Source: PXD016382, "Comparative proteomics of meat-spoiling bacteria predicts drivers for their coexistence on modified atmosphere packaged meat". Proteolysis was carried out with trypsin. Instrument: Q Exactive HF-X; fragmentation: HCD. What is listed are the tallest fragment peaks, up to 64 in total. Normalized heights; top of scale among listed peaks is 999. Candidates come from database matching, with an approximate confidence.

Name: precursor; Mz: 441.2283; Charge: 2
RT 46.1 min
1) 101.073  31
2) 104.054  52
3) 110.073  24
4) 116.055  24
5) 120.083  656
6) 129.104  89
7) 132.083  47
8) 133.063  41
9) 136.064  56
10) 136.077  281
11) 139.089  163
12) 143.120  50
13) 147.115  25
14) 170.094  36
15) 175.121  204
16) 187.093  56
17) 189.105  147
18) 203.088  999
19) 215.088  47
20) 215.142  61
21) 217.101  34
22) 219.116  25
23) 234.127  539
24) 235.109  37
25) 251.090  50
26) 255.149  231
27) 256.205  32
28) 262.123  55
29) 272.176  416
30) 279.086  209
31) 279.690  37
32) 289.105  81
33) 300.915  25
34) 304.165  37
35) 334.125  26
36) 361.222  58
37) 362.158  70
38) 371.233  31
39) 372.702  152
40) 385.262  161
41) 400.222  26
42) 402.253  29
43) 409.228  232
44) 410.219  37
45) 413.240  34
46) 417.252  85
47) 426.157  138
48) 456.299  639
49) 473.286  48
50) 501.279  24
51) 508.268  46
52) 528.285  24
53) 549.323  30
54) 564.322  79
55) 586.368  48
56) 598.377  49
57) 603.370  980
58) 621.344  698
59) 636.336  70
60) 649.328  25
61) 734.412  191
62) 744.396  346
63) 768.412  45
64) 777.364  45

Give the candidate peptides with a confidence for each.
M(+15.99)MFAIPR
Reliability: very strong

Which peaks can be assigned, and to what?
175.121: y1, 272.176: y2, 385.262: y3, 456.299: y4, 603.370: y5, 734.412: y6, 279.086: b2, 426.157: b3, 255.149: y2-NH3, 215.088: b2-CH4SO, 362.158: b3-CH4SO, 251.090: a2, 409.228: parent-CH4SO^2, 219.116: internal FA, 104.054: immonium M, 120.083: immonium F

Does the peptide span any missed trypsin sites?
No.

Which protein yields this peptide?
Alpha-glycerophosphate oxidase (CKN69_02140, A0A7Z8D185, Carnobacterium divergens), residues 282 to 288 (not unique: other genes encoding it, 2).